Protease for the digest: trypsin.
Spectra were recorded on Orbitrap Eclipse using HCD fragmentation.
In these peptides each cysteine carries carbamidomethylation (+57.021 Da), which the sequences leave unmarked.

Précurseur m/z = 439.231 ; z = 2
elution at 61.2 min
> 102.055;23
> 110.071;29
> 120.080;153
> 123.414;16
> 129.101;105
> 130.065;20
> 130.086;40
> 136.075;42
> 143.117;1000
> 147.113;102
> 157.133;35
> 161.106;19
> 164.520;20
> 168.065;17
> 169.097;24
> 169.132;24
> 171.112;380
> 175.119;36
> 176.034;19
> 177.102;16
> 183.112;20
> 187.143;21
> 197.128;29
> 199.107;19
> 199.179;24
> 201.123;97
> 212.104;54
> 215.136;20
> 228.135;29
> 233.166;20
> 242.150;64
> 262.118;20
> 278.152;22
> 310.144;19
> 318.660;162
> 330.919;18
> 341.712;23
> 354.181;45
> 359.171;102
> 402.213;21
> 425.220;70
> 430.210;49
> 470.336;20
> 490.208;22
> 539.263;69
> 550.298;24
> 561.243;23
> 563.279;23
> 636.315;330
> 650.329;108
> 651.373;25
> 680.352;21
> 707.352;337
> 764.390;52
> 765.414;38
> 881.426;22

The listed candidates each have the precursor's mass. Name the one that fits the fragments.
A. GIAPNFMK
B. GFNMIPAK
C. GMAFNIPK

Answer: A, GIAPNFMK.

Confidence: secure
Matched peaks:
120.080: immonium F
129.101: y1-H2O
130.086: y1-NH3
143.117: a2
147.113: y1
169.097: internal AP
171.112: b2
212.104: internal PN
242.150: b3
262.118: internal NF
278.152: y2
310.144: y5-NH3²⁺
318.660: y5²⁺
354.181: y6²⁺
359.171: internal PNF
425.220: y3
430.210: internal APNF
490.208: internal PNFM
539.263: y4
636.315: y5
707.352: y6